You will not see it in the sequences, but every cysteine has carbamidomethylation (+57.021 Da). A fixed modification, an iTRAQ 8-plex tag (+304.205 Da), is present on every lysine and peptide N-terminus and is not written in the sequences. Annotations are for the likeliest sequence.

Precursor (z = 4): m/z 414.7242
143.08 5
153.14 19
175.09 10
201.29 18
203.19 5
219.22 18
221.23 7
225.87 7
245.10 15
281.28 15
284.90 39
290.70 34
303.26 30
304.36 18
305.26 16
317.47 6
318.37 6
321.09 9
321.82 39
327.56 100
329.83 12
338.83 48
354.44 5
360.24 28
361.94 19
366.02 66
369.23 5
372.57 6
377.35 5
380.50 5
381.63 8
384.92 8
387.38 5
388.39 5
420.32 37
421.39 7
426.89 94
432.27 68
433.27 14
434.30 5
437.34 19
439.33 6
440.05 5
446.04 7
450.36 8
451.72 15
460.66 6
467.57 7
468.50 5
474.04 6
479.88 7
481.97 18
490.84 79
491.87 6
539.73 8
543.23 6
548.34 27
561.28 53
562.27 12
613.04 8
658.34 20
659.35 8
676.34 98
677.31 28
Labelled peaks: y(1) at 175.09 | y(2) at 303.26 | y(3) at 432.27 | y(4) at 561.28 | y(4) 2+ at 281.28 | y(5) at 676.34 | y(5) 2+ at 338.83 | b(1) at 420.32 | b(2) 2+ at 426.89 | b(3) 2+ at 490.84 | b(4) 2+ at 548.34 | b(5) 2+ at 613.04 | y(5)-H2O at 658.34 | y(5)-H2O 2+ at 329.83 | b(1) isotope at 421.39 | y(3) isotope at 433.27 | y(4) isotope at 562.27 | y(5)-H2O isotope at 659.35
Suggested sequence: DKQDEEQR
ID confidence: confident, 99%
Mods: only the fixed ones; Calculated monoisotopic mass: 1654.8736 Da; Bond coverage: 7 of 7; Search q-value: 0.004; From protein: Calreticulin (Calr, P18418); Residues: 359-366; Neutral mass: 1654.868 Da; Order not shown by the fragments: none

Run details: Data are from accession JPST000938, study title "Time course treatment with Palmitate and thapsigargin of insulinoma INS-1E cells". Sample: Rattus rattus. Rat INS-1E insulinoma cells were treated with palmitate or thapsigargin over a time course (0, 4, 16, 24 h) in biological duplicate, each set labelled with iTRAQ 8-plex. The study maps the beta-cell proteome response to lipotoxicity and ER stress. Proteins were digested with trypsin. Fragmentation was carried out by CID, with LTQ Orbitrap Velos as the instrument. Fragment m/z values are accurate only to about 0.5.